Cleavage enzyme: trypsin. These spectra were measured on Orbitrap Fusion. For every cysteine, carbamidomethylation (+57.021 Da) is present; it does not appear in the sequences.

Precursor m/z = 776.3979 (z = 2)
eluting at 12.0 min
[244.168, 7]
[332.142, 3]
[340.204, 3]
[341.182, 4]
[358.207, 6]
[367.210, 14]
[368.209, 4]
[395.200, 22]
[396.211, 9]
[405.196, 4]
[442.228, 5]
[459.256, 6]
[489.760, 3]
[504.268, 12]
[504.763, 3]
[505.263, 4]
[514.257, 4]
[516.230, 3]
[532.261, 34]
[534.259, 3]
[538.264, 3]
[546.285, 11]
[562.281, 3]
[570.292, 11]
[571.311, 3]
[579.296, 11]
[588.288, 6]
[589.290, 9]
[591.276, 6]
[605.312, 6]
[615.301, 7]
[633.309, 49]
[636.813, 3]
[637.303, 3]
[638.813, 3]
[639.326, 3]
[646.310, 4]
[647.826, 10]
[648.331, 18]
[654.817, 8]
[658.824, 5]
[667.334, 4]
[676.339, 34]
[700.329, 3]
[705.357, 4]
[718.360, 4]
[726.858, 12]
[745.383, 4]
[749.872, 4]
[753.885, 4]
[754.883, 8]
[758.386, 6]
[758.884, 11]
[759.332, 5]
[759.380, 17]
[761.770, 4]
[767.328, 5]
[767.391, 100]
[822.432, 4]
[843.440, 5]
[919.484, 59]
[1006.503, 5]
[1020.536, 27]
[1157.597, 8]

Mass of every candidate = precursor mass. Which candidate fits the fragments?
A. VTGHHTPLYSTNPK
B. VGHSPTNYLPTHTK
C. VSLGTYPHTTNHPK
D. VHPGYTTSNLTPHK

A, which is VTGHHTPLYSTNPK. Matched b and y ions stand at 18 for A, 2 for B, 3 for C and 1 for D.

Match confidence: firm
Interpreted peaks:
  767.391 parent-H2O^2
  919.484 y8
  633.309 b6
  676.339 y12^2
  532.261 b5
  1020.536 y9
  395.200 b4
  367.210 a4
  504.268 a5
  726.858 y13^2
  546.285 y5
  570.292 y10-H2O^2
  579.296 y10^2
  647.826 y11^2
  654.817 b12^2
  1157.597 y10
  615.301 b6-H2O
  244.168 y2
  459.256 y4
  358.207 y3
  605.312 a6
  843.440 b8
  1006.503 b9
  442.228 y4-NH3
  822.432 y7
  646.310 b12-NH3^2
  718.360 y13-NH3^2
  667.334 y12-H2O^2
  514.257 b5-H2O
  341.182 y3-NH3
  638.813 y11-H2O^2
  562.281 internal-PLYST
  639.326 y11-NH3^2
  538.264 b10-H2O^2